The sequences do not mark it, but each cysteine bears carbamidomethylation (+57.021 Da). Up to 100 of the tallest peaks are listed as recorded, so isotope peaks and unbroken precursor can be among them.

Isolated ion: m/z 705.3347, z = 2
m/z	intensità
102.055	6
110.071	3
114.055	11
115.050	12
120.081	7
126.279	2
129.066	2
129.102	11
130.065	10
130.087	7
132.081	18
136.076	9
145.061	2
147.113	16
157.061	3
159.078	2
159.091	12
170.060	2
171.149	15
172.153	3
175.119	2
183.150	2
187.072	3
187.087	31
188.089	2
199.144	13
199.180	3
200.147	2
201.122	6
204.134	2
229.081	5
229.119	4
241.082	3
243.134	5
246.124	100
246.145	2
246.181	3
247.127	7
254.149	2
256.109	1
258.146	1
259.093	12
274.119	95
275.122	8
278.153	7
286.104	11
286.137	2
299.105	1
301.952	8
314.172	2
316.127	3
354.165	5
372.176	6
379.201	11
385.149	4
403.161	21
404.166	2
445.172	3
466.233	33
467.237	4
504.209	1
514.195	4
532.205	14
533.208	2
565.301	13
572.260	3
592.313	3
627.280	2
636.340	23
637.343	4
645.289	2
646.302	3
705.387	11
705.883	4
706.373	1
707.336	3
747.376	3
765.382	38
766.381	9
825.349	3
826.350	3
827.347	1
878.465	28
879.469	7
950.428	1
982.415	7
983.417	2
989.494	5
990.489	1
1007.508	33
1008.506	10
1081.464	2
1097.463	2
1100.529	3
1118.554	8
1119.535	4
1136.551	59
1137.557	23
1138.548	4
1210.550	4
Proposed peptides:
* SWEELEAVSTMK: 99%
Modifications: none
Monoisotopic mass: 1408.6544 Da
Error: +0.3 ppm
Share of listed intensity explained: 71%
Cleavages seen: 10 of 11
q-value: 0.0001
Fragment assignments: 147.113 is y1, 278.153 is y2, 379.201 is y3, 466.233 is y4, 565.301 is y5, 636.340 is y6, 765.382 is y7, 878.465 is y8, 1007.508 is y9, 1136.551 is y10, 274.119 is b2, 403.161 is b3, 532.205 is b4, 645.289 is b5, 129.102 is y1-H2O, 130.087 is y1-NH3, 747.376 is y7-H2O, 989.494 is y9-H2O, 1119.535 is y10-NH3, 256.109 is b2-H2O, 385.149 is b3-H2O, 514.195 is b4-H2O, 627.280 is b5-H2O, 246.124 is a2, 504.209 is a4, 241.082 is internal EE-H2O, 243.134 is internal EL, 258.146 is internal AVS, 259.093 is internal EE, 314.172 is internal LEA, 316.127 is internal WE, 354.165 is internal EEL-H2O, 372.176 is internal EEL, 445.172 is internal WEE, 102.055 is immonium E, 159.091 is immonium W, 247.127 is a2 13C, 275.122 is b2 13C, 404.166 is b3 13C, 467.237 is y4 13C, 533.208 is b4 13C, 637.343 is y6 13C, 766.381 is y7 13C, 879.469 is y8 13C, 990.489 is y9-H2O 13C, 1008.506 is y9 13C, 1137.557 is y10 13C

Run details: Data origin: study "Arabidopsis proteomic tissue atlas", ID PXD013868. This one is from Arabidopsis thaliana. Recorded for this sample: strain: Columbia-0; genotype: wild type. The peptides result from digestion with trypsin. Recorded with HCD fragmentation (instrument: Q Exactive HF).